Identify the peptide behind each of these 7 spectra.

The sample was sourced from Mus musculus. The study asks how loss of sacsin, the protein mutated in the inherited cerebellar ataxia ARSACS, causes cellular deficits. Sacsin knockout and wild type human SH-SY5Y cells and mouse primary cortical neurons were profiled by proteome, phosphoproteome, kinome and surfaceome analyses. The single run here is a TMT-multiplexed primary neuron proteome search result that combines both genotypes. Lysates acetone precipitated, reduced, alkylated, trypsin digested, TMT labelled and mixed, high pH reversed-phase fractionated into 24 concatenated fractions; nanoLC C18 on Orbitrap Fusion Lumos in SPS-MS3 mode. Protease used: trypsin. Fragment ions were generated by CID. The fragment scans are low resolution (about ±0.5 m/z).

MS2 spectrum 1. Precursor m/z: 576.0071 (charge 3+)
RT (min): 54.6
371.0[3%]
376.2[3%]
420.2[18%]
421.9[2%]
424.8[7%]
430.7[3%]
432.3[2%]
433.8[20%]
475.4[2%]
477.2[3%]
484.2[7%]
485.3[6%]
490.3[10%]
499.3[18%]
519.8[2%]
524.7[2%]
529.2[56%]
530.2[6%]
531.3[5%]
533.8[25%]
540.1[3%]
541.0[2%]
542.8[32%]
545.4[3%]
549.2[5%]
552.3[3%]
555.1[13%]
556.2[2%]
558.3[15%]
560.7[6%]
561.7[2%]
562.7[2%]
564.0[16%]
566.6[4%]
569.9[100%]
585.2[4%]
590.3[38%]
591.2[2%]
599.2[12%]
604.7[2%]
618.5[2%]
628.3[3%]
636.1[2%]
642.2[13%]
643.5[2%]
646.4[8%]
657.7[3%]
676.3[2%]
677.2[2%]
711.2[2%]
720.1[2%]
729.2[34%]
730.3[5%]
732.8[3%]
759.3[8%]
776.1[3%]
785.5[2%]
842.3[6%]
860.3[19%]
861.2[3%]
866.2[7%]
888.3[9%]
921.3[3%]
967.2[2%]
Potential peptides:
1) [+229.1629]-TTLTLTHSLPGISR 0.99
Fragment annotation:
371.0[3%] unassigned
376.2[3%] unassigned
420.2[18%] unassigned
421.9[2%] unassigned
424.8[7%] unassigned
430.7[3%] unassigned
432.3[2%] unassigned
433.8[20%] y8++
475.4[2%] unassigned
477.2[3%] unassigned
484.2[7%] y9++
485.3[6%] unassigned
490.3[10%] b7-H2O++
499.3[18%] b7++
519.8[2%] unassigned
524.7[2%] unassigned
529.2[56%] y5
530.2[6%] y5 isotope
531.3[5%] unassigned
533.8[25%] b8-H2O++
540.1[3%] unassigned
541.0[2%] unassigned
542.8[32%] b8++
545.4[3%] unassigned
549.2[5%] unassigned
552.3[3%] unassigned
555.1[13%] unassigned
556.2[2%] unassigned
558.3[15%] unassigned
560.7[6%] unassigned
561.7[2%] unassigned
562.7[2%] unassigned
564.0[16%] unassigned
566.6[4%] unassigned
569.9[100%] prec-H2O+++
585.2[4%] unassigned
590.3[38%] b9-H2O++
591.2[2%] unassigned
599.2[12%] b9++
604.7[2%] unassigned
618.5[2%] unassigned
628.3[3%] unassigned
636.1[2%] unassigned
642.2[13%] y6
643.5[2%] unassigned
646.4[8%] unassigned
657.7[3%] unassigned
676.3[2%] b11++
677.2[2%] unassigned
711.2[2%] unassigned
720.1[2%] unassigned
729.2[34%] y7
730.3[5%] y7 isotope
732.8[3%] b12++
759.3[8%] b5
776.1[3%] unassigned
785.5[2%] unassigned
842.3[6%] unassigned
860.3[19%] b6
861.2[3%] b6 isotope
866.2[7%] y8
888.3[9%] unassigned
921.3[3%] unassigned
967.2[2%] unassigned

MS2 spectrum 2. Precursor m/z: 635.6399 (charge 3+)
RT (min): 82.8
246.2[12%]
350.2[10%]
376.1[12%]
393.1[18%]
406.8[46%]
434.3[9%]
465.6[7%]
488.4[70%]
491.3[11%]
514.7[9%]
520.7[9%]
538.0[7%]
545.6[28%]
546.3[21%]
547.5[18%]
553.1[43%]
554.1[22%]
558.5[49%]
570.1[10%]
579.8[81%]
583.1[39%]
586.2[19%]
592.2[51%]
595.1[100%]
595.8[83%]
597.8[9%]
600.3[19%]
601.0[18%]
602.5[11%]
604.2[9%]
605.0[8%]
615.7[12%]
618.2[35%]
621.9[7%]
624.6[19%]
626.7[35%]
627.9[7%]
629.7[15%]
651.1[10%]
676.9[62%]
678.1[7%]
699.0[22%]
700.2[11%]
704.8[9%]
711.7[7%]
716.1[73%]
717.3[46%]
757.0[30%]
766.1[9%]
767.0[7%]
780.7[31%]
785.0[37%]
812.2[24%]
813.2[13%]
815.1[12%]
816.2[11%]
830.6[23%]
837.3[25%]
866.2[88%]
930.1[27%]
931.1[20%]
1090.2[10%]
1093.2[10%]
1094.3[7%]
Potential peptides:
1) [+229.1629]-DPQELYDVYC[+57.0215]FAR 0.99
Fragment annotation:
246.2[12%] y2
350.2[10%] unassigned
376.1[12%] unassigned
393.1[18%] y3
406.8[46%] unassigned
434.3[9%] unassigned
465.6[7%] y7++
488.4[70%] b6++
491.3[11%] unassigned
514.7[9%] unassigned
520.7[9%] unassigned
538.0[7%] y8-H2O++
545.6[28%] b7++
546.3[21%] unassigned
547.5[18%] unassigned
553.1[43%] y4
554.1[22%] unassigned
558.5[49%] unassigned
570.1[10%] b3
579.8[81%] unassigned
583.1[39%] unassigned
586.2[19%] b8-H2O++
592.2[51%] unassigned
595.1[100%] b8++
595.8[83%] unassigned
597.8[9%] unassigned
600.3[19%] unassigned
601.0[18%] unassigned
602.5[11%] unassigned
604.2[9%] unassigned
605.0[8%] unassigned
615.7[12%] unassigned
618.2[35%] unassigned
621.9[7%] unassigned
624.6[19%] unassigned
626.7[35%] unassigned
627.9[7%] unassigned
629.7[15%] prec-H2O+++
651.1[10%] unassigned
676.9[62%] b9++
678.1[7%] unassigned
699.0[22%] b4 or y5-NH3
700.2[11%] unassigned
704.8[9%] unassigned
711.7[7%] unassigned
716.1[73%] y5
717.3[46%] unassigned
757.0[30%] b10++
766.1[9%] unassigned
767.0[7%] unassigned
780.7[31%] y12++
785.0[37%] unassigned
812.2[24%] b5
813.2[13%] b5 isotope
815.1[12%] y6
816.2[11%] unassigned
830.6[23%] b11++
837.3[25%] unassigned
866.2[88%] b12++
930.1[27%] y7
931.1[20%] y7 isotope
1090.2[10%] b7
1093.2[10%] y8
1094.3[7%] y8 isotope

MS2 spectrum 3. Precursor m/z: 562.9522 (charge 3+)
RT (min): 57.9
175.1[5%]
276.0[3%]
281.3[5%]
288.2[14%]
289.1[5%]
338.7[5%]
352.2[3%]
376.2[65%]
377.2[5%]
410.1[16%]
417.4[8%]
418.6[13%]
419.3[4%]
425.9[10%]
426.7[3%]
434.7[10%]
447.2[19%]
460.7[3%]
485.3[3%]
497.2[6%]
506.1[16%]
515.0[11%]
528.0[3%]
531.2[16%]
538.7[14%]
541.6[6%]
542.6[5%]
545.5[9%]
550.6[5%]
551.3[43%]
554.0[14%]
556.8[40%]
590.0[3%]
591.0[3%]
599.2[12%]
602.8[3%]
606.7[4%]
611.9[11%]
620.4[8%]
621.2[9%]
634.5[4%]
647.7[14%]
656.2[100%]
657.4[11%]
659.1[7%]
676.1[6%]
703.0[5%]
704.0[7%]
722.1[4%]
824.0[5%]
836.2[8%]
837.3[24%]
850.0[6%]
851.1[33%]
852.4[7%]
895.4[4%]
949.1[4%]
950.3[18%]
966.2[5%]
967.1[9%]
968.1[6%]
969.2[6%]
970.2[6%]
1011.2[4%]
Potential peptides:
1) [+229.1629]-LYDTEC[+57.0215]DNAK[+229.1629] 0.99
Fragment annotation:
175.1[5%] unassigned
276.0[3%] unassigned
281.3[5%] unassigned
288.2[14%] unassigned
289.1[5%] unassigned
338.7[5%] unassigned
352.2[3%] unassigned
376.2[65%] y1
377.2[5%] y1 isotope
410.1[16%] unassigned
417.4[8%] b5-H2O++
418.6[13%] y5++
419.3[4%] unassigned
425.9[10%] b5++
426.7[3%] unassigned
434.7[10%] unassigned
447.2[19%] y2
460.7[3%] unassigned
485.3[3%] unassigned
497.2[6%] unassigned
506.1[16%] b2 or b6++
515.0[11%] unassigned
528.0[3%] unassigned
531.2[16%] unassigned
538.7[14%] unassigned
541.6[6%] unassigned
542.6[5%] unassigned
545.5[9%] unassigned
550.6[5%] unassigned
551.3[43%] unassigned
554.0[14%] unassigned
556.8[40%] prec-H2O+++
590.0[3%] unassigned
591.0[3%] y8++
599.2[12%] unassigned
602.8[3%] unassigned
606.7[4%] unassigned
611.9[11%] b8-H2O++
620.4[8%] unassigned
621.2[9%] b3
634.5[4%] unassigned
647.7[14%] unassigned
656.2[100%] b9++
657.4[11%] unassigned
659.1[7%] unassigned
676.1[6%] unassigned
703.0[5%] unassigned
704.0[7%] unassigned
722.1[4%] unassigned
824.0[5%] unassigned
836.2[8%] y5
837.3[24%] unassigned
850.0[6%] unassigned
851.1[33%] b5
852.4[7%] unassigned
895.4[4%] unassigned
949.1[4%] unassigned
950.3[18%] unassigned
966.2[5%] unassigned
967.1[9%] unassigned
968.1[6%] unassigned
969.2[6%] unassigned
970.2[6%] unassigned
1011.2[4%] b6

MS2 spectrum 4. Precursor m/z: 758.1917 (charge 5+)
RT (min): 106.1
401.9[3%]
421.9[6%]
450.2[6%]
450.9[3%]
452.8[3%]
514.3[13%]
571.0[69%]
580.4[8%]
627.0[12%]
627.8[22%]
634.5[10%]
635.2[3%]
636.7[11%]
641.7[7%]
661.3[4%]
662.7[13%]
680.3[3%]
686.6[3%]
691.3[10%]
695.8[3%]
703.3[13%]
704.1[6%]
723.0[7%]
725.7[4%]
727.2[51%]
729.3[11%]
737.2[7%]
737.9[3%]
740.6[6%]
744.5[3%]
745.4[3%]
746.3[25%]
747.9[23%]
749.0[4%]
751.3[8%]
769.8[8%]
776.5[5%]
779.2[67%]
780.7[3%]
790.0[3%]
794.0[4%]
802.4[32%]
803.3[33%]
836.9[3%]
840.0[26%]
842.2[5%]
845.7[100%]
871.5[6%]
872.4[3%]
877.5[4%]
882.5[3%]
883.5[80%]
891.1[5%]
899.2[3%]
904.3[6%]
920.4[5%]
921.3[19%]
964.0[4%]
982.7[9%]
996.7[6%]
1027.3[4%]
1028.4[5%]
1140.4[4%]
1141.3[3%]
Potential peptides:
1) [+229.1629]-EIQELGQLIQAVQQC[+57.0215]IEAAGHEHQPDMQK[+229.1629] 0.90
Fragment annotation:
401.9[3%] unassigned
421.9[6%] unassigned
450.2[6%] unassigned
450.9[3%] unassigned
452.8[3%] unassigned
514.3[13%] b7++
571.0[69%] b8++
580.4[8%] unassigned
627.0[12%] unassigned
627.8[22%] unassigned
634.5[10%] unassigned
635.2[3%] unassigned
636.7[11%] unassigned
641.7[7%] unassigned
661.3[4%] unassigned
662.7[13%] unassigned
680.3[3%] unassigned
686.6[3%] unassigned
691.3[10%] unassigned
695.8[3%] unassigned
703.3[13%] y16+++
704.1[6%] unassigned
723.0[7%] unassigned
725.7[4%] unassigned
727.2[51%] b11++
729.3[11%] b4
737.2[7%] unassigned
737.9[3%] unassigned
740.6[6%] unassigned
744.5[3%] unassigned
745.4[3%] unassigned
746.3[25%] y17+++
747.9[23%] unassigned
749.0[4%] unassigned
751.3[8%] unassigned
769.8[8%] unassigned
776.5[5%] unassigned
779.2[67%] y18+++
780.7[3%] unassigned
790.0[3%] unassigned
794.0[4%] unassigned
802.4[32%] unassigned
803.3[33%] unassigned
836.9[3%] unassigned
840.0[26%] unassigned
842.2[5%] unassigned
845.7[100%] y20+++
871.5[6%] unassigned
872.4[3%] unassigned
877.5[4%] unassigned
882.5[3%] b6-NH3
883.5[80%] y21+++
891.1[5%] unassigned
899.2[3%] unassigned
904.3[6%] unassigned
920.4[5%] unassigned
921.3[19%] unassigned
964.0[4%] unassigned
982.7[9%] y24+++
996.7[6%] unassigned
1027.3[4%] unassigned
1028.4[5%] unassigned
1140.4[4%] unassigned
1141.3[3%] unassigned

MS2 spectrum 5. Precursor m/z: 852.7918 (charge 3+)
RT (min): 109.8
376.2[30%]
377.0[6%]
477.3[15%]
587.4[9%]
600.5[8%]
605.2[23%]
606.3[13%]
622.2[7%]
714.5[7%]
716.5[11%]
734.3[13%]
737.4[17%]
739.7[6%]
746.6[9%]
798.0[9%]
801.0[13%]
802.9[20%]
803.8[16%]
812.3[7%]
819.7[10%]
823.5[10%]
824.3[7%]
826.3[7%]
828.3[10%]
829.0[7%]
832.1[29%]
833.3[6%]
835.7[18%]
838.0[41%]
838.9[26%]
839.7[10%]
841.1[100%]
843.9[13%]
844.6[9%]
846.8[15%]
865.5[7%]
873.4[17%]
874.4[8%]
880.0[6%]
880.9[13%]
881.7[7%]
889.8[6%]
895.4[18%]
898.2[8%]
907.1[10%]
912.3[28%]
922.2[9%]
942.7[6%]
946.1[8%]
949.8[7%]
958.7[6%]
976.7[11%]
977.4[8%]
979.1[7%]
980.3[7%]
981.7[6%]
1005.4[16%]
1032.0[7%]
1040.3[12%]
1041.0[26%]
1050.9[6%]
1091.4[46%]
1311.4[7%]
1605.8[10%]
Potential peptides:
1) [+229.1629]-VDVGGSEPASLSYLAFEGATK[+229.1629] 0.90
Fragment annotation:
376.2[30%] y1
377.0[6%] unassigned
477.3[15%] y2
587.4[9%] unassigned
600.5[8%] b4
605.2[23%] y4
606.3[13%] unassigned
622.2[7%] unassigned
714.5[7%] unassigned
716.5[11%] unassigned
734.3[13%] y5
737.4[17%] b13-H2O++
739.7[6%] unassigned
746.6[9%] b13++
798.0[9%] unassigned
801.0[13%] unassigned
802.9[20%] b14++
803.8[16%] unassigned
812.3[7%] unassigned
819.7[10%] unassigned
823.5[10%] unassigned
824.3[7%] unassigned
826.3[7%] unassigned
828.3[10%] unassigned
829.0[7%] unassigned
832.1[29%] unassigned
833.3[6%] unassigned
835.7[18%] unassigned
838.0[41%] b15++
838.9[26%] unassigned
839.7[10%] unassigned
841.1[100%] unassigned
843.9[13%] unassigned
844.6[9%] unassigned
846.8[15%] prec-H2O+++
865.5[7%] unassigned
873.4[17%] b7
874.4[8%] b7 isotope
880.0[6%] unassigned
880.9[13%] unassigned
881.7[7%] unassigned
889.8[6%] unassigned
895.4[18%] unassigned
898.2[8%] unassigned
907.1[10%] y15++
912.3[28%] b16++
922.2[9%] unassigned
942.7[6%] unassigned
946.1[8%] unassigned
949.8[7%] unassigned
958.7[6%] unassigned
976.7[11%] b17++
977.4[8%] unassigned
979.1[7%] y17++
980.3[7%] unassigned
981.7[6%] unassigned
1005.4[16%] b18++
1032.0[7%] unassigned
1040.3[12%] b19++
1041.0[26%] unassigned
1050.9[6%] unassigned
1091.4[46%] b20++
1311.4[7%] unassigned
1605.8[10%] unassigned

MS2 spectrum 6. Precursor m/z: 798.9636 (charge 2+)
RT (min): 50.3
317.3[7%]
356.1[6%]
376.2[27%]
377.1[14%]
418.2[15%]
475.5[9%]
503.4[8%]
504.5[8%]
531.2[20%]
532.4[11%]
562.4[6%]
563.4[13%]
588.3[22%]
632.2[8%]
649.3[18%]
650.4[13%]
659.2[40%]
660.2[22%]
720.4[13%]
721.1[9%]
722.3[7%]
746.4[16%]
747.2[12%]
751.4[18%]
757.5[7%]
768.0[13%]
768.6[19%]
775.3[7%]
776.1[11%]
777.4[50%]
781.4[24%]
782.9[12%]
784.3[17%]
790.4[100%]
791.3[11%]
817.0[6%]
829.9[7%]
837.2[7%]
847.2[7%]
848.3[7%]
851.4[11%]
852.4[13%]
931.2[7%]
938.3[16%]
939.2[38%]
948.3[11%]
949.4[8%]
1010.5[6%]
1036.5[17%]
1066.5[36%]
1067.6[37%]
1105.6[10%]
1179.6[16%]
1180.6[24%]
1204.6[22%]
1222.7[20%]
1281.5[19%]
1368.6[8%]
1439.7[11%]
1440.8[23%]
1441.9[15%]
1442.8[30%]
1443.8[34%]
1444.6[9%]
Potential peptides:
1) [+229.1629]-STLGASTTSSVK[+229.1629] 0.99
Fragment annotation:
317.3[7%] b1
356.1[6%] unassigned
376.2[27%] y1
377.1[14%] unassigned
418.2[15%] b2
475.5[9%] unassigned
503.4[8%] a3
504.5[8%] unassigned
531.2[20%] b3
532.4[11%] unassigned
562.4[6%] y3
563.4[13%] unassigned
588.3[22%] b4
632.2[8%] unassigned
649.3[18%] y4
650.4[13%] unassigned
659.2[40%] b5
660.2[22%] b5 isotope
720.4[13%] unassigned
721.1[9%] unassigned
722.3[7%] unassigned
746.4[16%] b6
747.2[12%] unassigned
751.4[18%] unassigned
757.5[7%] unassigned
768.0[13%] unassigned
768.6[19%] unassigned
775.3[7%] unassigned
776.1[11%] unassigned
777.4[50%] unassigned
781.4[24%] unassigned
782.9[12%] unassigned
784.3[17%] unassigned
790.4[100%] unassigned
791.3[11%] unassigned
817.0[6%] unassigned
829.9[7%] unassigned
837.2[7%] unassigned
847.2[7%] unassigned
848.3[7%] unassigned
851.4[11%] y6
852.4[13%] unassigned
931.2[7%] unassigned
938.3[16%] y7
939.2[38%] unassigned
948.3[11%] unassigned
949.4[8%] unassigned
1010.5[6%] unassigned
1036.5[17%] unassigned
1066.5[36%] y9
1067.6[37%] unassigned
1105.6[10%] unassigned
1179.6[16%] y10
1180.6[24%] unassigned
1204.6[22%] unassigned
1222.7[20%] unassigned
1281.5[19%] unassigned
1368.6[8%] unassigned
1439.7[11%] unassigned
1440.8[23%] unassigned
1441.9[15%] unassigned
1442.8[30%] unassigned
1443.8[34%] unassigned
1444.6[9%] unassigned

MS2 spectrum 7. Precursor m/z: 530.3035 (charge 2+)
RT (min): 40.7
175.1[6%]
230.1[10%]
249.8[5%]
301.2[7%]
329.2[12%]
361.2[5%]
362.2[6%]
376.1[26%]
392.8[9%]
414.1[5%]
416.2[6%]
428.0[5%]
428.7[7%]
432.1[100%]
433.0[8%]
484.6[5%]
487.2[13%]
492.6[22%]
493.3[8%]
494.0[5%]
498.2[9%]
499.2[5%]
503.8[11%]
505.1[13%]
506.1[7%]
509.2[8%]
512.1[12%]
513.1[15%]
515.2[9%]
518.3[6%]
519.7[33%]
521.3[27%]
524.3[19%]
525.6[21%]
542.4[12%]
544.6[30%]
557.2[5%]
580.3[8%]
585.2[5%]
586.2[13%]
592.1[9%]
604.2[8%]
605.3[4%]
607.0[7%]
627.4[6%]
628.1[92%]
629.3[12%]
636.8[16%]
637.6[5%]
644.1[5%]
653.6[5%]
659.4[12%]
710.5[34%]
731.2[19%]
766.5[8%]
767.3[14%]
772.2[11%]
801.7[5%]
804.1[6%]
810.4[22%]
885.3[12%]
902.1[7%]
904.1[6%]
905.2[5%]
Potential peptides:
1) [+229.1629]-VSPDGSLR 0.95
Fragment annotation:
175.1[6%] y1
230.1[10%] unassigned
249.8[5%] unassigned
301.2[7%] a1
329.2[12%] b1
361.2[5%] unassigned
362.2[6%] unassigned
376.1[26%] unassigned
392.8[9%] unassigned
414.1[5%] y4-H2O
416.2[6%] b2
428.0[5%] unassigned
428.7[7%] unassigned
432.1[100%] y4
433.0[8%] y4 isotope
484.6[5%] unassigned
487.2[13%] unassigned
492.6[22%] unassigned
493.3[8%] unassigned
494.0[5%] unassigned
498.2[9%] unassigned
499.2[5%] unassigned
503.8[11%] unassigned
505.1[13%] unassigned
506.1[7%] unassigned
509.2[8%] unassigned
512.1[12%] unassigned
513.1[15%] b3
515.2[9%] unassigned
518.3[6%] unassigned
519.7[33%] unassigned
521.3[27%] prec-H2O++
524.3[19%] unassigned
525.6[21%] unassigned
542.4[12%] unassigned
544.6[30%] unassigned
557.2[5%] unassigned
580.3[8%] unassigned
585.2[5%] unassigned
586.2[13%] unassigned
592.1[9%] unassigned
604.2[8%] unassigned
605.3[4%] unassigned
607.0[7%] unassigned
627.4[6%] unassigned
628.1[92%] b4
629.3[12%] b4 isotope
636.8[16%] unassigned
637.6[5%] unassigned
644.1[5%] y6
653.6[5%] unassigned
659.4[12%] unassigned
710.5[34%] unassigned
731.2[19%] y7
766.5[8%] unassigned
767.3[14%] unassigned
772.2[11%] b6
801.7[5%] unassigned
804.1[6%] unassigned
810.4[22%] unassigned
885.3[12%] b7
902.1[7%] unassigned
904.1[6%] unassigned
905.2[5%] unassigned